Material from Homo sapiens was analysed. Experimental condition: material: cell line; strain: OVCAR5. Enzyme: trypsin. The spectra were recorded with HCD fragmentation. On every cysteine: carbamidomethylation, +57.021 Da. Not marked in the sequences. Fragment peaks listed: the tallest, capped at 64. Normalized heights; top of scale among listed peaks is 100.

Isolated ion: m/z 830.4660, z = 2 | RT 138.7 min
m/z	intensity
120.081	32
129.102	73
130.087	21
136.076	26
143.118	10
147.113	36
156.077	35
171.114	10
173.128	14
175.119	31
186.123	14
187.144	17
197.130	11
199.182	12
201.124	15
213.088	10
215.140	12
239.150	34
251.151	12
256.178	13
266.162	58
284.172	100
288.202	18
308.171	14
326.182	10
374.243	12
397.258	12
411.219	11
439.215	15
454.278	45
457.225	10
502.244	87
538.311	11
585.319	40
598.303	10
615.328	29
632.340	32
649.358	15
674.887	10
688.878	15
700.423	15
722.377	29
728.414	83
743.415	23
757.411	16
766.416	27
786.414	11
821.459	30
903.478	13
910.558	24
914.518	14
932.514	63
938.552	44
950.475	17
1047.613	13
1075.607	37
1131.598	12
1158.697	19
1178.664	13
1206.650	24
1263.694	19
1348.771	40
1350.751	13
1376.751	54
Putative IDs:
1) VRMDLLPLHMGLHK (0.99)
Elemental formula: C74H126N22O17S2; Monoisotopic mass: 1658.9113 Da; Matched intensity: 67%; Backbone bonds with an ion: 10 of 13; Protein match: Protein-glutamine gamma-glutamyltransferase 2 (TGM2, P21980); Protein positions: 650-663; Organism: Homo sapiens; Measured neutral mass: 1658.917 Da; Residues whose order the peaks leave open: V1-R2, M3-D4, P7-L8
Explained peaks:
129.102 → y1-18
130.087 → y1-17
143.118 → int(GL-28)
147.113 → y1
171.114 → int(GL)
239.150 → b2-17
251.151 → int(LH)
256.178 → b2
266.162 → y2-18
284.172 → y2
308.171 → int(GLH)
397.258 → y3
439.215 → int(LHMG)
454.278 → y4
502.244 → b4
538.311 → b9^2
585.319 → y5
598.303 → b5-17
615.328 → b5
632.340 → b11^2
688.878 → b12^2
700.423 → a6
722.377 → y6
728.414 → b6
757.411 → b13^2
821.459 → parent-18^2
910.558 → a8
932.514 → y8
938.552 → b8
1047.613 → a9
1075.607 → b9
1206.650 → b10
1376.751 → b12